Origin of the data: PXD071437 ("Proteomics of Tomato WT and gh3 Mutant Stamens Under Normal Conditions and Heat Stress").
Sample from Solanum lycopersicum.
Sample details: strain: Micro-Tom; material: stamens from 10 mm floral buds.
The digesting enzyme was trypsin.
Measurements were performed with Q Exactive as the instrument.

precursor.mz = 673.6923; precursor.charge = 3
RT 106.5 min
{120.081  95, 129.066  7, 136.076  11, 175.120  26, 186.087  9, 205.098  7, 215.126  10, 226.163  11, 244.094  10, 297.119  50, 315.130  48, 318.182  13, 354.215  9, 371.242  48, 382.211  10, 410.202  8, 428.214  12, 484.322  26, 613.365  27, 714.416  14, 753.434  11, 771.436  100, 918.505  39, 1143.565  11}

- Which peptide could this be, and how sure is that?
  EGQIIGFLDQFGTELPVR (confidence 99%)

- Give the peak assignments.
  imm F = 120.081 | y1 = 175.120 | internal GQ = 186.087 | internal GF = 205.098 | internal DQ = 244.094 | b3-H2O = 297.119 | b3 = 315.130 | internal IGF = 318.182 | y3-NH3 = 354.215 | y3 = 371.242 | b4-H2O = 410.202 | b4 = 428.214 | y4 = 484.322 | y5 = 613.365 | y6 = 714.416 | y7 = 771.436 | y8 = 918.505

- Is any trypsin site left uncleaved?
  Missed cleavages: none.

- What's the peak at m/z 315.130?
  The ion b3 gives the peak at m/z 315.130; it corresponds to the first 3 residues (EGQ), charge 1+.

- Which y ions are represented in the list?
  y1, y3, y4, y5, y6, y7 and y8.

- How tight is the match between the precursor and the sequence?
  Theory gives m/z 673.6897; the error is then +3.8 ppm.